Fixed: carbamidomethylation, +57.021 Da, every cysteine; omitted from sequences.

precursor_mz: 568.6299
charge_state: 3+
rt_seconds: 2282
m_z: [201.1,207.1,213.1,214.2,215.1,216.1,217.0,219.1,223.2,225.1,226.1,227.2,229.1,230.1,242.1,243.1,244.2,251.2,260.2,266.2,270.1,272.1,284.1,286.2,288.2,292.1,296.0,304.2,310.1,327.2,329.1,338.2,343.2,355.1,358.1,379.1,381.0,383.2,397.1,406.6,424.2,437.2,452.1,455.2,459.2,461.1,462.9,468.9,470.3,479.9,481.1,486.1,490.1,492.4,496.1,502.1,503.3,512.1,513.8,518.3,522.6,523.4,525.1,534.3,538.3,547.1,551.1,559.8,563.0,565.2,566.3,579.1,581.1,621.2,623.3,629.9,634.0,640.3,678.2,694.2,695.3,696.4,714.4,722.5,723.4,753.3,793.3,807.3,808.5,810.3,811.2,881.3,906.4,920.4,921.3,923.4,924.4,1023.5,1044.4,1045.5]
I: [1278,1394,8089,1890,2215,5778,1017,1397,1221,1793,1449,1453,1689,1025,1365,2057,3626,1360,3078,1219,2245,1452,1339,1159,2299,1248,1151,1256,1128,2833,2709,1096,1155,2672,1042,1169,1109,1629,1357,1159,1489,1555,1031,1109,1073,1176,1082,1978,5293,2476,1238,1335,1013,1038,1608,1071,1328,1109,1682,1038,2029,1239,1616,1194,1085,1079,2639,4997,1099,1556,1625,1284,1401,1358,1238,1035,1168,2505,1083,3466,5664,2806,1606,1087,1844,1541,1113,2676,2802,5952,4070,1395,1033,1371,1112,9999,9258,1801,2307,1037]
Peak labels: 244.2 (y2); 503.3 (y4); 640.3 (y5); 753.3 (y6); 881.3 (y7); 1044.4 (y8); 629.9 (y10^2+); 260.2 (b2); 547.1 (b4); 242.1 (b2-H2O); 1045.5 (y8 iso1)
Matches:
1. MKWTIYQLHQMPK	99%
Modifications: none; Precursor error: -0.5 ppm; Source protein: Uncharacterized protein YlbN (ylbN, O34445); Taxon: Bacillus subtilis; Observed mass: 1702.868 Da

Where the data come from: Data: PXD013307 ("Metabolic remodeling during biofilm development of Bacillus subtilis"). Material from Bacillus subtilis subsp. subtilis NCIB 3610 = ATCC 6051 = DSM 10 was analysed. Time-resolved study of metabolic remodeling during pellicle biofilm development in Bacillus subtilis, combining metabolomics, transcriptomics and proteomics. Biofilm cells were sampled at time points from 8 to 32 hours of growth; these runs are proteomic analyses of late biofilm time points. Conditions of this sample: strain: NCIB 3610; material: pellicle biofilm cells; time: 32 h. Proteins were proteolysed with trypsin. MS/MS fragmentation: HCD. Fragments were measured at unit resolution, so match them within 0.5 m/z.